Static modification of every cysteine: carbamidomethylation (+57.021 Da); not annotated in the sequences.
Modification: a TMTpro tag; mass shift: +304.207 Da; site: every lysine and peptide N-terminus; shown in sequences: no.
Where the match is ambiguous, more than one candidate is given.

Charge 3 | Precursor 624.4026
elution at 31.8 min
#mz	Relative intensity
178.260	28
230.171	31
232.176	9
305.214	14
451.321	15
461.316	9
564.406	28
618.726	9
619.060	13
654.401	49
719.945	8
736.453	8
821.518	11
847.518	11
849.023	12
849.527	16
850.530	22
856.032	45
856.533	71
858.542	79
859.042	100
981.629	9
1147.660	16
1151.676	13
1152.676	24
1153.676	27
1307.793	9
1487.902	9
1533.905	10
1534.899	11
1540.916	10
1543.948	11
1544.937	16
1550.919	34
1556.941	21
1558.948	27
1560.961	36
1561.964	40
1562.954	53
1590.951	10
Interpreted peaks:
451.32	y1+
564.41	y2+
736.45	y4+
461.32	b1+
1307.79	b6+
654.40	b6++
618.73	p-NH3+++
305.21	cleaved tag
619.06	p-NH3+++ 13C
Match: RKLEGDLK - 90%
Monoisotopic mass: 1870.1822 Da
Precursor error: +2.0 ppm
Intensity explained: 16%
Bond coverage: 4 of 7
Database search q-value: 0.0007
Neutral mass: 1870.186 Da
Order taken from the database: K2-E4, G5-D6

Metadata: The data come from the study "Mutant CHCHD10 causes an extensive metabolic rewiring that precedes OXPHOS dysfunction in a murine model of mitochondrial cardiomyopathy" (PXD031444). Sample from Mus musculus. Conditions of this sample: material: heart. The enzyme used for digestion was trypsin. Instrument = Orbitrap Fusion Lumos; fragmentation = HCD.